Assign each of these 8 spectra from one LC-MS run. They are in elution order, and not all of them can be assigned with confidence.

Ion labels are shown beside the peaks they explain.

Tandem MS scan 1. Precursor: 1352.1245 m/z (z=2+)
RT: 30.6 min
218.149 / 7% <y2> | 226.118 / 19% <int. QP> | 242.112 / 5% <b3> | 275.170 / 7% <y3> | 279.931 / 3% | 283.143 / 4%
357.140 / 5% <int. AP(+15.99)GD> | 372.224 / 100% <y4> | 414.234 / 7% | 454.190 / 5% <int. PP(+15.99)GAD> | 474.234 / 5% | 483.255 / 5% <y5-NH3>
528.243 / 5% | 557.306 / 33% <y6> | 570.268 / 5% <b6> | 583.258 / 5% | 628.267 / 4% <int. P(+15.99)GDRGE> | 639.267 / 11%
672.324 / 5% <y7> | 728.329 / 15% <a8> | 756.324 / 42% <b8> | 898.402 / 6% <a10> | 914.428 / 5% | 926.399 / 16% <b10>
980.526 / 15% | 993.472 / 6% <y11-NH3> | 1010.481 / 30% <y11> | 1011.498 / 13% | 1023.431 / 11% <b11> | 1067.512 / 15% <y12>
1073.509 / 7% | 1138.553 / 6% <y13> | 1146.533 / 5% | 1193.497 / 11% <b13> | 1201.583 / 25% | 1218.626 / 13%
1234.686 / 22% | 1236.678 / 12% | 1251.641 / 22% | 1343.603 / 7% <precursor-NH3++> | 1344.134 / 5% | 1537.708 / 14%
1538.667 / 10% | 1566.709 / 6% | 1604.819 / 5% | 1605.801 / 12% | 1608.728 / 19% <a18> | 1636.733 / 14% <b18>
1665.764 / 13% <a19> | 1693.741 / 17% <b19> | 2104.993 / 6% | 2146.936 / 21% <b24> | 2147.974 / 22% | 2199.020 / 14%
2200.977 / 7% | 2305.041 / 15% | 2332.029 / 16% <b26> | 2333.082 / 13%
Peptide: GAP(+15.99)GDRGEP(+15.99)GPP(+15.99)GPAGFAGPP(+15.99)GADGQPGAK (prob. 0.35)

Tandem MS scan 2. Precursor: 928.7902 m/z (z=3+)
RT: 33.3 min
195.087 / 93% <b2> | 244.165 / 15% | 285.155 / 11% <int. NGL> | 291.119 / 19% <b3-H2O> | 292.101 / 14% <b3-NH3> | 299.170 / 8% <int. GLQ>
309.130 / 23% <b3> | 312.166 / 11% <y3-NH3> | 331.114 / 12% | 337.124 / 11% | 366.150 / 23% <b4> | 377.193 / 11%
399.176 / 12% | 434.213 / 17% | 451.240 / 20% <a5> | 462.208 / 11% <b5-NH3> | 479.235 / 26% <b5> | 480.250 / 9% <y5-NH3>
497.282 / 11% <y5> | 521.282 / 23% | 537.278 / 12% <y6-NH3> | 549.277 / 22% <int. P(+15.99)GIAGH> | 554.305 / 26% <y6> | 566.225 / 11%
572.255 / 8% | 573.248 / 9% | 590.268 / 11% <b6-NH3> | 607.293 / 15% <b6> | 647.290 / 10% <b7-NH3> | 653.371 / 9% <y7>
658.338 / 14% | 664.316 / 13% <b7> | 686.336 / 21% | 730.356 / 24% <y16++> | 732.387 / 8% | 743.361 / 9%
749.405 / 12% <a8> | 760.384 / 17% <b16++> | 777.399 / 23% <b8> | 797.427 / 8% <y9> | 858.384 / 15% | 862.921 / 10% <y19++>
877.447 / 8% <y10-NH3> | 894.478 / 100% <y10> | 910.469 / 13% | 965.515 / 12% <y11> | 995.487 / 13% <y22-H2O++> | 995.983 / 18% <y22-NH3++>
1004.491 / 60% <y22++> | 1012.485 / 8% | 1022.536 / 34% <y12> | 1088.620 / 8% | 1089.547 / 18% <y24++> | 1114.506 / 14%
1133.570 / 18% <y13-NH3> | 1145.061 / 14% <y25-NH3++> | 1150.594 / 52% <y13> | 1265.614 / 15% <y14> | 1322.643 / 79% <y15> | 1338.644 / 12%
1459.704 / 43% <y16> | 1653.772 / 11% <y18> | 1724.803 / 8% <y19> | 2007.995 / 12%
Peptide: GHNGLQGLP(+15.99)GIAGHHGDQGAPGSVGPAGPR (prob. 0.70)

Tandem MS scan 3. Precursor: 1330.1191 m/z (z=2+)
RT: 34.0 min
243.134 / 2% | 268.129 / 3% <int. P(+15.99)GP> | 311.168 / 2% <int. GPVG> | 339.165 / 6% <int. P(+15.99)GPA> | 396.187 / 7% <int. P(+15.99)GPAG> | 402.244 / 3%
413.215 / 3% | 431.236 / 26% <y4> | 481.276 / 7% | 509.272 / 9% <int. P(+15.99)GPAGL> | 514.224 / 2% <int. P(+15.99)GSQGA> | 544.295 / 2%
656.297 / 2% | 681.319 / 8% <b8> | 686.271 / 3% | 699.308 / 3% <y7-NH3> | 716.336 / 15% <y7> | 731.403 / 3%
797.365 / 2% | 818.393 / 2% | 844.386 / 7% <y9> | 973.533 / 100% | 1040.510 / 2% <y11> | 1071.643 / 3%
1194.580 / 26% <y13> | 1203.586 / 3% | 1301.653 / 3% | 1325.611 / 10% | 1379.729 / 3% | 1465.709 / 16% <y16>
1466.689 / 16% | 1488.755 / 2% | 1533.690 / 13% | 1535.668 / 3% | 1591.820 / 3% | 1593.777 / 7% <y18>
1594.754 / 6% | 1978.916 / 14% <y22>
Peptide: GDP(+15.99)GPAGLP(+15.99)GSQGAP(+15.99)GTPGPVGAP(+15.99)GDAGQR (prob. 0.35)

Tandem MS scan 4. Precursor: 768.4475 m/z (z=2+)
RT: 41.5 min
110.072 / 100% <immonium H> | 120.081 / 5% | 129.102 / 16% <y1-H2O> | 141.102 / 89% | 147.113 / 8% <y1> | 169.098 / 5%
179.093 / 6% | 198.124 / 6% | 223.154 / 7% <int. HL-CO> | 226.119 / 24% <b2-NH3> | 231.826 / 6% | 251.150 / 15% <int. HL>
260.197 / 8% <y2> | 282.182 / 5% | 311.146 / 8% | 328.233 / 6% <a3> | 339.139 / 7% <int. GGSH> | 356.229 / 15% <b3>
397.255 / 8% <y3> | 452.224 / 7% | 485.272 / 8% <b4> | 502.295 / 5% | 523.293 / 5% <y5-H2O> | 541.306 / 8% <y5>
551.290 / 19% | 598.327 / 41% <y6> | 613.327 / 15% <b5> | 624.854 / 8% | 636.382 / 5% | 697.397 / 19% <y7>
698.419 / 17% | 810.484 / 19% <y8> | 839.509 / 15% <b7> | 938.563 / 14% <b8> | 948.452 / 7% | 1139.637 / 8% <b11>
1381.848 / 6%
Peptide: K(+57.02)GLEQLLVGGSHLK (prob. 0.50) / (+57.02)-KGLEQLLVGGSHLK (prob. 0.15)
The doubt is over which residue is modified.

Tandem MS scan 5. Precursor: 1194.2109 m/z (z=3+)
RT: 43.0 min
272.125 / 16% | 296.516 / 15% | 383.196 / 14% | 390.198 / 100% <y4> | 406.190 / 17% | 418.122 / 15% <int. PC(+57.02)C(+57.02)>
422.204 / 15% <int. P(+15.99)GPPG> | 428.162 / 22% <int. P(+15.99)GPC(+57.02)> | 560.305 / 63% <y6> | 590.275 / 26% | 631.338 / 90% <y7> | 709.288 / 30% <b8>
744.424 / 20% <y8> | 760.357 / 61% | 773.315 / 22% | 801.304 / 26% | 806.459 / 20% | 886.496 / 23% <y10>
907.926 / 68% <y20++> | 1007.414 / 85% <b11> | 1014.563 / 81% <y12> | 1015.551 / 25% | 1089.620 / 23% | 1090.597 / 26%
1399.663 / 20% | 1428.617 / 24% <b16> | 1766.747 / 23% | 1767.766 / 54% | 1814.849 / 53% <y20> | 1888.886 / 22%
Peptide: GSEGSPGHP(+15.99)GQP(+15.99)GPPGPP(+15.99)GAP(+15.99)GPC(+57.02)C(+57.02)GGVGAAAIAGIGGEK (prob. 0.30)

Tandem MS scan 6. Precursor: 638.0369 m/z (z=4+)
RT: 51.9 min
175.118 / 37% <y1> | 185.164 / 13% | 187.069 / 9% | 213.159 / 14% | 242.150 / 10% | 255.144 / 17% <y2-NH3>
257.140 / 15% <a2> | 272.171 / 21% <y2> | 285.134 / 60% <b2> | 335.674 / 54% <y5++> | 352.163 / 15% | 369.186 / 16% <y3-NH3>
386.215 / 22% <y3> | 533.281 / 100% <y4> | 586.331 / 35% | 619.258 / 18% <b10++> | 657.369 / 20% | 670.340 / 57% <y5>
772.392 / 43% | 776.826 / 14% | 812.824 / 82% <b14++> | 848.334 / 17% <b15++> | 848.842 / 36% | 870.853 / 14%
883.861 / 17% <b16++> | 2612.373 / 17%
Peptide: FHVNLLC(+57.02)GEEQGSDAALHFNPR and a calcium ion in place of two protons (+37.947 Da), position not fixed by the fragments (prob. 0.40)

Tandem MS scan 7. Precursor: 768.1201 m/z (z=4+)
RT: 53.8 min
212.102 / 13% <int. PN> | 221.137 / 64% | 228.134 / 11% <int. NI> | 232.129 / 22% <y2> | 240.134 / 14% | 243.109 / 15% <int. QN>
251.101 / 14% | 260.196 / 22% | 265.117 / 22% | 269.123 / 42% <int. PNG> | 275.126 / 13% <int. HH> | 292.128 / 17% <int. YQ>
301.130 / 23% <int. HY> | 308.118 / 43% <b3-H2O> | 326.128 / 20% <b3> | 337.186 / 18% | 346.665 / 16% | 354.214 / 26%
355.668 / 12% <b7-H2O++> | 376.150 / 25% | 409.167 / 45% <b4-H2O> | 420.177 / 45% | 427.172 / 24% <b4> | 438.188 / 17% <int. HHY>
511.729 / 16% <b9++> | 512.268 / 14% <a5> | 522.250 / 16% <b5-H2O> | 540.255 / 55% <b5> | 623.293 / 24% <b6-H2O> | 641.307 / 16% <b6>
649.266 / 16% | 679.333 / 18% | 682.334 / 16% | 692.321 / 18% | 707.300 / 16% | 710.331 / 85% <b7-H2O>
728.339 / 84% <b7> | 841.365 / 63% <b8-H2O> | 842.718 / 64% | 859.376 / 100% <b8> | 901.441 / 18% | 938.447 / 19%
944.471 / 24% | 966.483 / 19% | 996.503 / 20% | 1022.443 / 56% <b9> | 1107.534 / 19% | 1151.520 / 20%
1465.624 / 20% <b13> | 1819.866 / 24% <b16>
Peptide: HGMTLTSMYQNSNIQIHHYPNGIVTVN (prob. 0.90)
Molecular formula: C133H205N39O41S2; Organism: Homo sapiens

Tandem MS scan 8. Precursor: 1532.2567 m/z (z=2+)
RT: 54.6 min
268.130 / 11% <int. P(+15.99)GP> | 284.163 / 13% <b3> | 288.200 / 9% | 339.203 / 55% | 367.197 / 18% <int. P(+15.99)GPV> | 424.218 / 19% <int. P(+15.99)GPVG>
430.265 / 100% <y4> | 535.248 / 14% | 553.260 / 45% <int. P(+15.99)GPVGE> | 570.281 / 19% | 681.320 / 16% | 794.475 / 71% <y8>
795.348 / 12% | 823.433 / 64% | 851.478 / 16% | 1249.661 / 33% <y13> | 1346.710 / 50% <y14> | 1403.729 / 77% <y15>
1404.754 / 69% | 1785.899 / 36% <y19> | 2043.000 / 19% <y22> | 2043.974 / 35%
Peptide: GIP(+15.99)GPVGEQGLP(+15.99)GSP(+15.99)GPDGPP(+15.99)GPMGPPGLP(+15.99)GLK (prob. 0.30)

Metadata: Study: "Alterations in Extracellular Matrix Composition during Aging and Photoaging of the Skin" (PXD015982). The sample was sourced from Homo sapiens. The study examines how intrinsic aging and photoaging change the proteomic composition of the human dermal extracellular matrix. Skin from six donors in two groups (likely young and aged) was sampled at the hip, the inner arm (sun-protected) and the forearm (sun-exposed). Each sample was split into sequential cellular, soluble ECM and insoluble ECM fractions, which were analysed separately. Sample details: material: skin, hip. The protein sample was treated with trypsin for digestion. Run on LTQ Orbitrap Velos.